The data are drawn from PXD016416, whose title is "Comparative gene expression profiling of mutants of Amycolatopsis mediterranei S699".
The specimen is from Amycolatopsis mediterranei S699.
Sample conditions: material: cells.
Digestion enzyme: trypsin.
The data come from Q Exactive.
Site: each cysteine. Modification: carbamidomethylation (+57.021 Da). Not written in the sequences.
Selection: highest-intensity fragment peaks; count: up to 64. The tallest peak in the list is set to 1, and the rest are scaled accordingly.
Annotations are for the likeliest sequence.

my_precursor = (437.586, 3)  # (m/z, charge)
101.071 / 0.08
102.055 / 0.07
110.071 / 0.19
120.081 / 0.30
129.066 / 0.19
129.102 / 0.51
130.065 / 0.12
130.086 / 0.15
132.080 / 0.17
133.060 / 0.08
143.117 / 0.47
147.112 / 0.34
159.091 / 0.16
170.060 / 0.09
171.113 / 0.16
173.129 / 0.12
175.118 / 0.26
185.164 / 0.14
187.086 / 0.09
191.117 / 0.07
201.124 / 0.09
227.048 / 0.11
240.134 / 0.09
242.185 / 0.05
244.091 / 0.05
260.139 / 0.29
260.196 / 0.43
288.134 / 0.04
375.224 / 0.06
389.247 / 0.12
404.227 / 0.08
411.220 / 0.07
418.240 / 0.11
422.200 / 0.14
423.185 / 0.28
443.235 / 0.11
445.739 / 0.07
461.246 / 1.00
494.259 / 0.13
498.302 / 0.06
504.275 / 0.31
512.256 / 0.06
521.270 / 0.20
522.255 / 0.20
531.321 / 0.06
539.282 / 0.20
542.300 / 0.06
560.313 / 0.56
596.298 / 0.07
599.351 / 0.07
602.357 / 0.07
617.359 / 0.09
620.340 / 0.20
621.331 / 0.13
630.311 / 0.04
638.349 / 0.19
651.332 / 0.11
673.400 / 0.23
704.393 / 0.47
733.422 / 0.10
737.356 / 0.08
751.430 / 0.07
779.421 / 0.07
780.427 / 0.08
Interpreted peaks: y1 +R = 175.118, y3 +TQ = 404.227, y4 +G = 461.246, y5 +V = 560.313, y6 +L = 673.400, b5 = 539.282, b6 +V = 638.349, b7 +L = 751.430, y4-H2O = 443.235, y5-H2O = 542.300, b4-H2O = 422.200, b4-NH3 = 423.185, b5-H2O = 521.270, b5-NH3 = 522.255, b6-H2O = 620.340, b7-H2O = 733.422, a1 = 101.071, int PVDV = 411.220
Candidate peptides:
1. QPVDVVLVGTQR - high
Modified residues: none
Calculated mass: 1309.7354 Da
Matched intensity: 37%
Cleavages seen: 6 of 11
Protein: Two-component system response regulator (RAM_03910, A0A9R0NRF7)
Organism: Amycolatopsis mediterranei
Observed mass: 1309.736 Da
Likely co-fragmented peptide: GLSLDITR (2+, m/z 437.75): b2 = 171.113, y3 = 389.247, y4 = 504.275, y5 = 617.359, y6 = 704.393